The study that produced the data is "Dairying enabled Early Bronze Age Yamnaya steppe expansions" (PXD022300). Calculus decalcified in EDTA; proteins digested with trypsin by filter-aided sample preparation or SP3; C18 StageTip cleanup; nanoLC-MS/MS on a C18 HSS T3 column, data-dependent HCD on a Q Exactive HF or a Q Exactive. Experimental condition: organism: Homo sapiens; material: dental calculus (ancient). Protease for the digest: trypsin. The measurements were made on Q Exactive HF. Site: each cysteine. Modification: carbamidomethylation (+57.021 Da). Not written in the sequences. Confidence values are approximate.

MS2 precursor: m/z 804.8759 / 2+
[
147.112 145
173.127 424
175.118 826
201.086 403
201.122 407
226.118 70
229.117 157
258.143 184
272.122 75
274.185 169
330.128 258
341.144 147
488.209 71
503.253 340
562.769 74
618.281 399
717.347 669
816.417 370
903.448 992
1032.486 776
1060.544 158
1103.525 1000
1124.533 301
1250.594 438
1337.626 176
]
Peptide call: EAASFAESVVDQAER 0.99
Chemical formula: C67H105N19O27
Error: -3.4 ppm
Bonds covered: 11 of 14
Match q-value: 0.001
Fragment assignments:
175.118,y1
503.253,y4
618.281,y5
717.347,y6
816.417,y7
903.448,y8
1032.486,y9
1103.525,y10
1250.594,y11
1337.626,y12
201.086,b2
272.122,b3
341.144,b4-H2O
488.209,b5-H2O